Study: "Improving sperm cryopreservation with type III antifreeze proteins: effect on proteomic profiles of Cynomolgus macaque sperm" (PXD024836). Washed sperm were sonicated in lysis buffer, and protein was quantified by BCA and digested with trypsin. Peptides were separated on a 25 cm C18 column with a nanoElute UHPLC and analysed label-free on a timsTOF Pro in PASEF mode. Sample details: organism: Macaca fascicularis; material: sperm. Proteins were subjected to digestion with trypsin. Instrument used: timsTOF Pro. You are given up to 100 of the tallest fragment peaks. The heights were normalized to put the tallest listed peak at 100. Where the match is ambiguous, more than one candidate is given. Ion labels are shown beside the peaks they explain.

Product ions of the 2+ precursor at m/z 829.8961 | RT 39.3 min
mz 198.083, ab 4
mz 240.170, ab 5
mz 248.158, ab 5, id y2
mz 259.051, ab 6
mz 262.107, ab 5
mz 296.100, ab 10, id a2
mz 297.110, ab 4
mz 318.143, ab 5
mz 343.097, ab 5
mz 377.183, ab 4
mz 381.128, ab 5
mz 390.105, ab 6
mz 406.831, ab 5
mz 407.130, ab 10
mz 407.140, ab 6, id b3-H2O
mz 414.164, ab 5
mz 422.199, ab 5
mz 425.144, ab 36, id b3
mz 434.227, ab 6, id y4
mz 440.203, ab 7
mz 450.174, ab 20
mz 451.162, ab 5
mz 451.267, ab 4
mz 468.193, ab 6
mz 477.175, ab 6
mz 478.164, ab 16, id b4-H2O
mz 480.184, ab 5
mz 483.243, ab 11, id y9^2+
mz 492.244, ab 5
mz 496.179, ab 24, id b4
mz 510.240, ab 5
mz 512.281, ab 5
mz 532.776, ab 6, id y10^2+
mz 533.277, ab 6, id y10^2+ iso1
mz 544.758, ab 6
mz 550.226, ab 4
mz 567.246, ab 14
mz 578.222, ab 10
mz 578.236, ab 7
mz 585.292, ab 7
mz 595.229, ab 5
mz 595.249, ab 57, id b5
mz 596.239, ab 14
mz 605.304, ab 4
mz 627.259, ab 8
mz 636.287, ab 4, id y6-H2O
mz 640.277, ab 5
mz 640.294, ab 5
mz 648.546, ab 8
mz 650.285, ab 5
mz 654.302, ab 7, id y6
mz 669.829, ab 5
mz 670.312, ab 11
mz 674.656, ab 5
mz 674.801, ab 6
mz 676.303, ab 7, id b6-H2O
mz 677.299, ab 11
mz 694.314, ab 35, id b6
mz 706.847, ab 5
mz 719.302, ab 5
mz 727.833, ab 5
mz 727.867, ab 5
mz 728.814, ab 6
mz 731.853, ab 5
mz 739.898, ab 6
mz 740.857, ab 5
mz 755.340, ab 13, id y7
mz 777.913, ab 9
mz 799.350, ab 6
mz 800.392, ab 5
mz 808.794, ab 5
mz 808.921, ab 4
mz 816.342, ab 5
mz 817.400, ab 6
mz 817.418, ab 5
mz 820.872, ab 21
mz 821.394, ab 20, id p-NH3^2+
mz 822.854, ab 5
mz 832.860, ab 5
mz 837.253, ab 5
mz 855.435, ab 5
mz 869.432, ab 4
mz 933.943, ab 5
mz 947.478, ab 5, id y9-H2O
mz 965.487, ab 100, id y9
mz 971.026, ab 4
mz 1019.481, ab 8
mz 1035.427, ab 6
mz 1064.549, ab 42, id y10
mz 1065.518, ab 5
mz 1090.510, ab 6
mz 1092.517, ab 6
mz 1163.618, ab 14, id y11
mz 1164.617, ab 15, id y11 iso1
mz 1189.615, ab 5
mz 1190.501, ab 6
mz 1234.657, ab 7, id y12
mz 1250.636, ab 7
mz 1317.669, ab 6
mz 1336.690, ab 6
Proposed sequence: C(+57.02)YTAVVPLTYGGETK [99%]
Mods: carbamidomethylation on C1
Molecular formula: C74H115N17O24S
Calculated mass: 1657.8022 Da
Precursor mass error: -14.8 ppm
Explained intensity: 48%
Residues the ladder does not order: C1-T3, P7-L8, Y10-G11, G12-E13, T14-K15